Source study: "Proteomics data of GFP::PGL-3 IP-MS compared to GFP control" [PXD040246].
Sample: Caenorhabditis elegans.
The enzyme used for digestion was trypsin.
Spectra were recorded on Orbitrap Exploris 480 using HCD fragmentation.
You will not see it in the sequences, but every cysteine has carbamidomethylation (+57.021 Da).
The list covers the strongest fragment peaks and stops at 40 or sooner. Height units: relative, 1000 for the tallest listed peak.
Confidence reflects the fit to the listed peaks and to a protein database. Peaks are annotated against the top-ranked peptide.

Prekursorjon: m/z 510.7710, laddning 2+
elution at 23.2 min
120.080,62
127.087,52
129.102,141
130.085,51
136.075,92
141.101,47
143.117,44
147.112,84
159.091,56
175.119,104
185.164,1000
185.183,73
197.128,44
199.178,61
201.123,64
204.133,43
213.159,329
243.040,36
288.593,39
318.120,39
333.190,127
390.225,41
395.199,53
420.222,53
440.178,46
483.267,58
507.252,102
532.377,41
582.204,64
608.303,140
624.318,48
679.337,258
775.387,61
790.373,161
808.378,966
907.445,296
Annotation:
147.112 y1
333.190 y2
420.222 y3
507.252 y4
608.303 y5
679.337 y6
808.378 y7
907.445 y8
213.159 b2
129.102 y1-H2O
130.085 y1-NH3
790.373 y7-H2O
185.164 a2
159.091 immonium W
Putative peptide: IVEATSSWK 0.99
Mods: none
Elemental formula: C46H73N11O15
Monoisotopic mass: 1019.5288 Da
Error: -1.3 ppm
Bonds covered: 8 of 8
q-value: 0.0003
Species: Caenorhabditis elegans
Neutral mass: 1019.527 Da
Order not shown by the fragments: none